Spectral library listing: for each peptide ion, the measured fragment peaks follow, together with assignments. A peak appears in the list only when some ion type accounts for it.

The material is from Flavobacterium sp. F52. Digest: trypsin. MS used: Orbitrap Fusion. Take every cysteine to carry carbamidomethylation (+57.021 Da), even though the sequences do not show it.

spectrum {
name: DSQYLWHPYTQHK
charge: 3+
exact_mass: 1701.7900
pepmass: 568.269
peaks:
313.114 <6> <b3-H2O>
387.196 <15> <y6++>
446.716 <11> <y7-H2O++>
455.728 <13> <y7++>
494.182 <6> <b4>
500.917 <10> <y11+++>
513.284 <8> <y4>
548.767 <18> <y8++>
562.268 <20> <p-H2O+++>
605.311 <43> <y9++>
678.332 <8> <y10-NH3++>
686.842 <100> <y10++>
741.859 <8> <y11-H2O++>
742.357 <25> <y11-NH3++>
742.855 <34> <y11-NH3++ iso1>
750.869 <20> <y11++>
773.390 <34> <y6>
910.438 <7> <y7>
}
Confidence in the match: confident